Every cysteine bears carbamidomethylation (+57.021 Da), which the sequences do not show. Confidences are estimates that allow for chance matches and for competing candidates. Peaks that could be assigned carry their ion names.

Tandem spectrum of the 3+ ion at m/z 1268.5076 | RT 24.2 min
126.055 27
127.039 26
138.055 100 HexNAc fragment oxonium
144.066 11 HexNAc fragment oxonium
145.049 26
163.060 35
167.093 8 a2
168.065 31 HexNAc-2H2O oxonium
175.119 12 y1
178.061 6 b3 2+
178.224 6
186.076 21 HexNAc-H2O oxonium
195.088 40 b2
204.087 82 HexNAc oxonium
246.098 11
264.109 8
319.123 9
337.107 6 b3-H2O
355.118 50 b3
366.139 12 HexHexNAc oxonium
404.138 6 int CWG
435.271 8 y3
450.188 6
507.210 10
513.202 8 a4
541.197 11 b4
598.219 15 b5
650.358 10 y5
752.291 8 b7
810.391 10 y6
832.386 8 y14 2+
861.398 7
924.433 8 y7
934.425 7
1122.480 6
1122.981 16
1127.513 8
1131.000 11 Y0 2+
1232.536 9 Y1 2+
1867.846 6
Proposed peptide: GHCWGPGPTQCVN[+1540.5285]CSQFLR with an M+2 precursor (90%)
PTMs: an N-glycan of composition HexNAc2Hex7 on N13 | Molecular formula: C153H237N33O73S3 | Calculated mass: 3800.5010 Da | Bond coverage: 10 of 18 | Protein's organism: Homo sapiens | Observed mass: 3802.501 Da (M+2 peak) | Residues whose order the peaks leave open: G1-H2, P6-G7, P8-V12, S15-Q16, F17-L18

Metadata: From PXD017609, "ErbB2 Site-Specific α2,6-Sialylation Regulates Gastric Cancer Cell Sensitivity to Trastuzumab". Organism: Homo sapiens. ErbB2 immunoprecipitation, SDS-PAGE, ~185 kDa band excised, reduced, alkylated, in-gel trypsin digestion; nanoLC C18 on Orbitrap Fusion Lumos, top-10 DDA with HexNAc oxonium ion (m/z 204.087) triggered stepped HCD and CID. Sample details: material: ErbB2 immunoprecipitate, gel band. Protease: trypsin. Fragmentation = HCD.